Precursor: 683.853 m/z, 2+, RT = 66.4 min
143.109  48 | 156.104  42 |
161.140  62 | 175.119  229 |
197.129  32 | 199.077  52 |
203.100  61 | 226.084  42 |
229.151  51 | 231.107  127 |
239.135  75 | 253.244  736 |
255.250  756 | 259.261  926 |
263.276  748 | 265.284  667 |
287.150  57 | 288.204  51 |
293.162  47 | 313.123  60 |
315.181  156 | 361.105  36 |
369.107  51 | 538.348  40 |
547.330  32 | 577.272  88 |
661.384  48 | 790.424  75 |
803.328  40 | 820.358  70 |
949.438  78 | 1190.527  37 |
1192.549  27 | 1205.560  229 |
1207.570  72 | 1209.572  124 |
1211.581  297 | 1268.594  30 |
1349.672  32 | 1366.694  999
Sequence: [+304.2071]-LENEC[+57.0215]EIR (confidence 90%)
Formula: C50[13C]7H96N14[15N]2O20S | Source protein: Coiled-coil and C2 domain-containing protein 1B (Cc2d1b, G3GVZ4) | Residues: 798-805 | Taxon: Cricetulus griseus | Observed mass: 1365.691 Da
Peaks accounted for: 175.119 -> y1 | 288.204 -> y2 | 577.272 -> y4 | 661.384 -> b3 | 790.424 -> b4 | 803.328 -> y6-NH3 | 820.358 -> y6 | 1366.694 -> parent

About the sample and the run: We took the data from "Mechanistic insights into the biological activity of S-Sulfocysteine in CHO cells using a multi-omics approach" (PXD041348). The sample derives from Cricetulus griseus. Sample details: run type: fraction series; strain: CHO-K1 GS; material: cells; extract: tryptic peptides, high pH reversed-phase fraction; fraction: fraction 1. Protein cleavage by trypsin. The data come from timsTOF Pro.